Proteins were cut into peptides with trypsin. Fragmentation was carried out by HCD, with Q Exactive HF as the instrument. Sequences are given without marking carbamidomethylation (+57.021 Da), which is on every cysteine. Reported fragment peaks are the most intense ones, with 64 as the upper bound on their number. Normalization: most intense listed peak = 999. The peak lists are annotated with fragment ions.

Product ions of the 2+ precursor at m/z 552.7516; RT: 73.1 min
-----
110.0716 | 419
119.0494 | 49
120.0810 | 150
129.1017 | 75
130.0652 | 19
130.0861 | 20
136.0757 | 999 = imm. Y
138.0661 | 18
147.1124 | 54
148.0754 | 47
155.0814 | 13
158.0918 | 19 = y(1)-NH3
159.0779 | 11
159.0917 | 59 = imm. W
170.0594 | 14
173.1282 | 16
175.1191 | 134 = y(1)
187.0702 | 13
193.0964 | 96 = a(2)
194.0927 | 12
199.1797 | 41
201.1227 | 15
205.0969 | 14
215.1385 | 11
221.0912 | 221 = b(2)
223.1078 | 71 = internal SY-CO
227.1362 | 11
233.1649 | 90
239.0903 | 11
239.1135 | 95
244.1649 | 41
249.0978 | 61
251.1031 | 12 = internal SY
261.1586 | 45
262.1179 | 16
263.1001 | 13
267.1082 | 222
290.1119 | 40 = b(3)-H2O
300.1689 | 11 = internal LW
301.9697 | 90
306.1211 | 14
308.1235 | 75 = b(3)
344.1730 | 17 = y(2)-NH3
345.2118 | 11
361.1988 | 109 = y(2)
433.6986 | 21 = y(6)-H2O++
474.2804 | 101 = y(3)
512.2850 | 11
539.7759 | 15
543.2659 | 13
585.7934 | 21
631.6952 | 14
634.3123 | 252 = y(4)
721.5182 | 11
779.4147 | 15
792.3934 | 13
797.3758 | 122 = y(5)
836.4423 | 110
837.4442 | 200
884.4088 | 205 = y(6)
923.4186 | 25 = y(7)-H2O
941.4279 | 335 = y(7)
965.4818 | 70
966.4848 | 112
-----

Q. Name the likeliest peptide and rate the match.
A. YGSYCLWR
Conf.: confident, 99%

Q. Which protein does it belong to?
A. Probable galacturonosyltransferase 7 (GAUT7, Q9ZVI7), residues 161 to 168 (other genes whose proteins hold it: 3).

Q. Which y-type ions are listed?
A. y1, y2, y3, y4, y5, y6 and y7.

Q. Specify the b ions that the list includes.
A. b2 and b3.

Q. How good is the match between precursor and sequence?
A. +2.5 ppm, based on a calculated m/z of 552.7502.